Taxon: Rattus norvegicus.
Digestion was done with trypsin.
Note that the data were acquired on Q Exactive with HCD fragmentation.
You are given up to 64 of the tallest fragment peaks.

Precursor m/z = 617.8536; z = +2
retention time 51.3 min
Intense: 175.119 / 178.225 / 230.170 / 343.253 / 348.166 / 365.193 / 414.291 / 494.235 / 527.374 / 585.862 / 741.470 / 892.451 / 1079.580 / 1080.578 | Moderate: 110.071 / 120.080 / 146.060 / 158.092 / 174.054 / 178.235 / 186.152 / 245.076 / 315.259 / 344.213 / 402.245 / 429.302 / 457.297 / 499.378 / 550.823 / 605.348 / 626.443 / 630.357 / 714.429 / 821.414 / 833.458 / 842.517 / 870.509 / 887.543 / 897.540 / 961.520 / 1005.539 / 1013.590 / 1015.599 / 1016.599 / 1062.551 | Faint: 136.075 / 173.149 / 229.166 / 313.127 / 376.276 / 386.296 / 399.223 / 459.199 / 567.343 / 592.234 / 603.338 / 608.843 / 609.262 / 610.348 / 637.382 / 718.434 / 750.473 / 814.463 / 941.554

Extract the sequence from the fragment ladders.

Precursor m/z = 617.8536, charge = 2+, neutral mass = 1233.693 Da.

Starting from water plus a proton (19.018), the y series reads from the C-terminus:
y1 175.119: +156.101 = R
y3 402.245: +227.126 = a gap that could be A + R, or L/I + N, or Q + V
y5 630.357: +228.112 = a gap that could be D + L/I, or E + V, or M + P
y7 892.451: +262.094 = a gap that could be D + F, or M + M
Interval from the last y ion to the full peptide (MH+): 342.25 = L/I with the terminal +229.16

Reading the b ions from the N-terminus, with a proton (1.007) as the start:
b1 343.253: +342.246 = L/I with the terminal +229.16
b3 605.348: +262.095 = a gap that could be D + F, or M + M
b4 718.434: +113.086 = L/I
b5 833.458: +115.024 = D
b6 961.520: +128.062 = Q
Last b ion to MH+ minus water: 255.17 = a gap that could be R + V

Given the precursor mass, the b ion at 961.520 and the y ion at 175.119 break bonds that are 99.07 apart: V

Reading, N- to C-terminus: [TMT6plex]-L[262.095 Da]LDQVR (unresolved stretches are given as masses). Leu and Ile weigh the same, so both are written L.

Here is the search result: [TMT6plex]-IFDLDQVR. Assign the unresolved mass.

262.095 Da is FD, whose residues add up to 262.095.
Calculated mass 1233.692 Da; observed 1233.693 Da.

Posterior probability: 0.95
Annotated peaks:
- 120.080: immonium F
- 158.092: y1-NH3
- 175.119: y1
- 230.170: intact tag
- 315.259: a1
- 343.253: b1
- 402.245: y3
- 605.348: b3
- 608.843: parent-H2O^2+
- 630.357: y5
- 718.434: b4
- 833.458: b5
- 892.451: y7
- 961.520: b6